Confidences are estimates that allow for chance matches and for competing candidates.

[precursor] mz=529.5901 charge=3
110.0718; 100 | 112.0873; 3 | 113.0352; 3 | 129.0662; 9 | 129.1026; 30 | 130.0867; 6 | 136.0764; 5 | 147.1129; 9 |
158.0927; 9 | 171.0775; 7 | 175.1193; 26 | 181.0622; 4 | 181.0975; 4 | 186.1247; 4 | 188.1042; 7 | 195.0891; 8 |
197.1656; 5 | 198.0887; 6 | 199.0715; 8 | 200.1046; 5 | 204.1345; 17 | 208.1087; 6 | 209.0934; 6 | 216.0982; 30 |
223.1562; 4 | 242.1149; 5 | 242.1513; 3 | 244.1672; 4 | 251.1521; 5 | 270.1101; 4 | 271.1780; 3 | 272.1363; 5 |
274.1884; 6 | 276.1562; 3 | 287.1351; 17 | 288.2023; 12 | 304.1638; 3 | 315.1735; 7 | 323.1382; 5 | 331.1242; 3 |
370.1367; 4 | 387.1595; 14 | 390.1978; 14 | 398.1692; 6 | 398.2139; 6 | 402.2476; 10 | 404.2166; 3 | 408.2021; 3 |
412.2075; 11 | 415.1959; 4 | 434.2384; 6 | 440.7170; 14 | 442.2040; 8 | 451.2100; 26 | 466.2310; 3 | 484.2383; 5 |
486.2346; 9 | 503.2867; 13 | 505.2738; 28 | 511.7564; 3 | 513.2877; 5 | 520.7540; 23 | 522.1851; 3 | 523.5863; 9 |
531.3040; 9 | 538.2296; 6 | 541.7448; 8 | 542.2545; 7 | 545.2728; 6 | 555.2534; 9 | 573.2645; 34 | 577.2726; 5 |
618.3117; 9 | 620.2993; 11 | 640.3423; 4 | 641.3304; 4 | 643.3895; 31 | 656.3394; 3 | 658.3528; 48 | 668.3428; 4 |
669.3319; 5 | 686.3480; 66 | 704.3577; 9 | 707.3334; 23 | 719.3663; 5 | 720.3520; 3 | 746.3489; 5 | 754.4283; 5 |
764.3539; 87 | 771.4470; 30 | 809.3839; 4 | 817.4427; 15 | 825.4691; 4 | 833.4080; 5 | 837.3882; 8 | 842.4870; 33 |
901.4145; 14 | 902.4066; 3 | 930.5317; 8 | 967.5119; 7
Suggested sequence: RDDVSLHGSDATSAR
Confidence in the match: 99%
Next best: none
Precursor error: +2.5 ppm; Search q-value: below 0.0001; Order taken from the database: R1-D2, T12-A14
Assignments: 175.1193: y1 | 434.2384: y4 | 505.2738: y5 | 620.2993: y6 | 707.3334: y7 | 764.3539: y8 | 901.4145: y9 | 451.2100: y9^2 | 272.1363: b2 | 387.1595: b3 | 486.2346: b4 | 573.2645: b5 | 287.1351: b5^2 | 686.3480: b6 | 412.2075: b7^2 | 440.7170: b8^2 | 484.2383: b9^2 | 541.7448: b10^2 | 577.2726: b11^2 | 158.0927: y1-NH3 | 746.3489: y8-H2O | 442.2040: y9-H2O^2 | 370.1367: b3-NH3 | 555.2534: b5-H2O | 668.3428: b6-H2O | 545.2728: a5 | 658.3528: a6 | 523.5863: p-H2O^3 | 195.0891: int(HG) | 223.1562: int(LH-CO) | 251.1521: int(LH) | 331.1242: int(GSDA) | 110.0718: Imm-H | 112.0873: Imm-R-NH3
Apparently also in the isolation window: TNAQIQQVR, 2+, precursor 529.29. Ions: 216.0982: b2 | 274.1884: y2 | 402.2476: y3 | 415.1959: b4 | 643.3895: y5 | 656.3394: b6 | 771.4470: y6 | 842.4870: y7

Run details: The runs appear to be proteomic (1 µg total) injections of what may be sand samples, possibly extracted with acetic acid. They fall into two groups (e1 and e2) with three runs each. The protein sample was treated with trypsin for digestion. Fragmentation: HCD.